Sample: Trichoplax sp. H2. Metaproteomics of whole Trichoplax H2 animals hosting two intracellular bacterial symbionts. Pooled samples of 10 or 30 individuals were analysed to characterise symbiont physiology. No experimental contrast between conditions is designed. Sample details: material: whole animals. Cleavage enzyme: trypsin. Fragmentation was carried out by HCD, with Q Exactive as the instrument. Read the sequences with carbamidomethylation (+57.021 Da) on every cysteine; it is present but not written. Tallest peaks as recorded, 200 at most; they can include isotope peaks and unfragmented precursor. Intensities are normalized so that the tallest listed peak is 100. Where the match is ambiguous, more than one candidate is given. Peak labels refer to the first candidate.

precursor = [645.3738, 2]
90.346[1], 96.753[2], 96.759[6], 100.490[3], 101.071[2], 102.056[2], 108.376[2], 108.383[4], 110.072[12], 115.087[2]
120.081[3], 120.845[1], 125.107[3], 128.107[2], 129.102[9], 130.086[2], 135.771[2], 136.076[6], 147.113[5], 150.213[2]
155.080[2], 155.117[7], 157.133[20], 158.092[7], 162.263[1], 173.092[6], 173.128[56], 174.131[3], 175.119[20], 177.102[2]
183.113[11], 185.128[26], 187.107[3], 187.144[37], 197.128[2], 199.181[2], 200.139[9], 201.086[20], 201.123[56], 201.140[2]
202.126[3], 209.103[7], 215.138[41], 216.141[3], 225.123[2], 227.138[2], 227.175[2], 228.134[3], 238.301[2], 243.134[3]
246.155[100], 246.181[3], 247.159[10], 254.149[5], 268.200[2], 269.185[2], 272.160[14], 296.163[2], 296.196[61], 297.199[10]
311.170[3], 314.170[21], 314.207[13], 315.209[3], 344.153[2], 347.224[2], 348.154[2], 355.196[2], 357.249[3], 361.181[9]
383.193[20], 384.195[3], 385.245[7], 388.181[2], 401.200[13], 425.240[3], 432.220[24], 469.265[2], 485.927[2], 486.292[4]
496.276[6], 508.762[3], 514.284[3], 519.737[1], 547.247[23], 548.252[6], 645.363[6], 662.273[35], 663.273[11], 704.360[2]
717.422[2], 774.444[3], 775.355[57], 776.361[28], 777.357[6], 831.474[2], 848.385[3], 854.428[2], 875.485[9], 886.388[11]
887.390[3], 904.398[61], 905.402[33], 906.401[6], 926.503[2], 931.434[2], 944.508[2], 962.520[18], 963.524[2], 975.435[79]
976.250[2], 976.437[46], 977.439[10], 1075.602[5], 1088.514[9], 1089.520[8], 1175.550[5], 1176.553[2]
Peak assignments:
101.071  imm. Q
158.092  y1-NH3
175.119  y1
187.144  a2
197.128  b2-H2O
215.138  b2
216.141  b2+i
717.422  y6
774.444  y7
875.485  y8
944.508  y9-H2O
962.520  y9
963.524  y9+i
1075.602  y10
Peptide call: TLISTGSQLTLR
ID confidence: 90%
Chemical formula: C55H100N16O19 | Theoretical neutral mass: 1288.7351 Da | Explained intensity: 12% | Backbone bonds with an ion: 6 of 11 | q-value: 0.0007 | Order taken from the database: T1-L2, S7-L11
Likely also present: LSIAELDDADAR, 2+, precursor 644.82. Ions: b2 201.123, y2 246.155, b3 314.207, y3 361.181, b4 385.245, y4 432.220, b5 514.284, y5 547.247, y6 662.273, y7 775.355, y8 904.398, y9 975.435, y10 1088.514, y11 1175.550